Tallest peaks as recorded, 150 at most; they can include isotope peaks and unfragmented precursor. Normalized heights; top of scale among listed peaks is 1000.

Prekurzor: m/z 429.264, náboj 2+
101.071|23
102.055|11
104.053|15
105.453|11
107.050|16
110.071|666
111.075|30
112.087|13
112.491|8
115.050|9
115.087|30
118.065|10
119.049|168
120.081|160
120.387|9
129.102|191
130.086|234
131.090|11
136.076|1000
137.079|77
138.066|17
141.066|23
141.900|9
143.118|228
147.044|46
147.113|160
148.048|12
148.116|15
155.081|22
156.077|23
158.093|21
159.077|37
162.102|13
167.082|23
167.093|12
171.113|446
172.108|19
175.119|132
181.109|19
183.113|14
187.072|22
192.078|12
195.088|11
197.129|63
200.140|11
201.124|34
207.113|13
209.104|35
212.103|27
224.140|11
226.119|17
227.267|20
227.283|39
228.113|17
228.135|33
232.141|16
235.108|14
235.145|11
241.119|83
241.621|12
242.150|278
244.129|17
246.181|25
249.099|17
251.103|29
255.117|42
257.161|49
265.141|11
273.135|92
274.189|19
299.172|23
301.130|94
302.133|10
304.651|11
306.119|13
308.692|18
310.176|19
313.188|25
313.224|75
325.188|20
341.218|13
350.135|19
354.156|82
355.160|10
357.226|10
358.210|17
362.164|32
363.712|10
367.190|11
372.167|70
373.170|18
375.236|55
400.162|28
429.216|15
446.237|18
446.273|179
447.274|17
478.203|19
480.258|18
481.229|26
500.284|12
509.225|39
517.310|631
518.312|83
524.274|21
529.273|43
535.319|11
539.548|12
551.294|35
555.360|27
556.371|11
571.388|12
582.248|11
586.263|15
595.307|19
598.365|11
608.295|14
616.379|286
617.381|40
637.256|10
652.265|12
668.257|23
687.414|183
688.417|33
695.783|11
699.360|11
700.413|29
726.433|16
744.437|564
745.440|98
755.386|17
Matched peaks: 112.087 is immonium R-NH3, 143.118 is a2, 158.093 is y1-NH3, 171.113 is b2, 175.119 is y1, 183.113 is internal TV-H2O, 201.124 is internal TV, 224.140 is b3-H2O, 226.119 is internal AAT-H2O, 228.135 is internal GAV, 242.150 is b3, 244.129 is internal AAT, 257.161 is y2-NH3, 274.189 is y2, 299.172 is internal GAVA, 308.692 is y6++, 313.188 is internal AVAA, 313.224 is a4, 341.218 is b4, 357.226 is y3-H2O, 358.210 is y3-NH3, 375.236 is y3, 446.273 is y4, 447.274 is y4 iso1, 500.284 is y5-NH3, 517.310 is y5, 518.312 is y5 iso1, 598.365 is y6-H2O, 616.379 is y6, 617.381 is y6 iso1, 687.414 is y7, 688.417 is y7 iso1, 726.433 is y8-H2O, 744.437 is y8, 745.440 is y8 iso1
Putative peptide: LGAVAATVR
Reliability: 99%
Could also be: none found
Modifications: none
Explained intensity: 44%
Cleavages seen: 8 of 8
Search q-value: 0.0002
Neutral mass: 856.513 Da
Termini: one end was not made by the enzyme
Residues the ladder does not order: none

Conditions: Digestion: trypsin. Frag. method: HCD.